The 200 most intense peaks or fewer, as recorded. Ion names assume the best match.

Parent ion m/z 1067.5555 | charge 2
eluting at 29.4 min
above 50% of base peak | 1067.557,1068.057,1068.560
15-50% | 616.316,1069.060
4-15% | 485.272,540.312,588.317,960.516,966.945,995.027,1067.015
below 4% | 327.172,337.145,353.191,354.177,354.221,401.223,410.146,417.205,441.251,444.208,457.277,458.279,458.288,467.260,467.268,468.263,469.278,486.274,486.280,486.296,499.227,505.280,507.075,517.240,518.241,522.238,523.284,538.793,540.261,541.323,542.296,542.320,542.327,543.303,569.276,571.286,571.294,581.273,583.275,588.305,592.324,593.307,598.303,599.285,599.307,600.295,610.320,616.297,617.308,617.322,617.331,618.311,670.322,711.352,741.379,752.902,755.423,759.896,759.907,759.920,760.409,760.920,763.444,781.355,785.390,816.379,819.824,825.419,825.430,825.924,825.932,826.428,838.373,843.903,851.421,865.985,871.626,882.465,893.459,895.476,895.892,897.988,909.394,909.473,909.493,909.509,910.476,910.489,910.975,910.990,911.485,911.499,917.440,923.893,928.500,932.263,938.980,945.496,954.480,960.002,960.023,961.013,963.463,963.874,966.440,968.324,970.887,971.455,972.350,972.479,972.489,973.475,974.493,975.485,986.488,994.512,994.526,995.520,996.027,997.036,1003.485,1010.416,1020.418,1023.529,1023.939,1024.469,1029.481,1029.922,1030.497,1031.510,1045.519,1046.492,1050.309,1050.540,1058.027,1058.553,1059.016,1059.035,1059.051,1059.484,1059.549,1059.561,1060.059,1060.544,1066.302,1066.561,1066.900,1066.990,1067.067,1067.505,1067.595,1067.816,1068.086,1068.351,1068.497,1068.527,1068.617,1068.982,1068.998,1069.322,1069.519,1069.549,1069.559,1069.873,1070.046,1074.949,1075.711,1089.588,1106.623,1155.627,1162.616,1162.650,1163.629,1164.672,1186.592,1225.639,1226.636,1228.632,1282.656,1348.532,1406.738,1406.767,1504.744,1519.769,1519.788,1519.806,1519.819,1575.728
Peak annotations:
| m/z | ion |
|---|---|
| 542.296 | y5 |
| 599.307 | y6 |
| 755.423 | y7 |
| 909.493 | y9 |
| 1162.650 | y12 |
| 759.907 | y16²⁺ |
| 825.430 | y17²⁺ |
| 910.489 | y19²⁺ |
| 960.002 | y20²⁺ |
| 485.272 | b5 |
| 616.316 | b6 |
| 972.479 | b10 |
| 1225.639 | b13 |
| 1282.656 | b14 |
| 909.473 | b19²⁺ |
| 994.526 | b21²⁺ |
| 354.177 | b4-H2O |
| 467.260 | b5-H2O |
| 598.303 | b6-H2O |
| 599.285 | b6-NH3 |
| 711.352 | b7-H2O |
| 954.480 | b10-H2O |
| 759.896 | b16-NH3²⁺ |
| 457.277 | a5 |
| 588.317 | a6 |
| 1058.553 | precursor-H2O²⁺ |
| 1059.035 | precursor-NH3²⁺ |
| 1067.557 | precursor²⁺ |
| 401.223 | internal VGLM |
| 458.279 | a5 13C |
| 486.274 | b5 13C |
| 486.280 | b5 13C |
| 617.322 | b6 13C |
| 760.409 | y16²⁺ 13C |
| 825.932 | y17²⁺ 13C |
| 826.428 | y17²⁺ 13C2 |
| 910.990 | y19²⁺ 13C |
| 911.499 | y19²⁺ 13C2 |
| 973.475 | b10 13C |
| 1059.051 | precursor-H2O²⁺ 13C |
| 1059.549 | precursor-H2O²⁺ 13C2 |
| 1059.561 | precursor-H2O²⁺ 13C2 |
| 1060.059 | precursor-H2O²⁺ 13C3 |
| 1068.057 | precursor²⁺ 13C |
Suggested sequence: SQVGLMP(+15.99)GSVGPVGPRGPQGLQ - confident
Theoretical neutral mass: 2133.1001 Da | Precursor mass error: -1.7 ppm | Observed mass: 2133.096 Da | Order taken from the database: S1-Q2, G4-L5, P7-V10, G11-V13, P18-Q19, G20-L21

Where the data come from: Origin (species): Mus musculus. Conditions of this sample: material: pancreas; extract: endogenous peptide extract. The peptides went into the measurement without being digested by a protease. The instrument was timsTOF HT.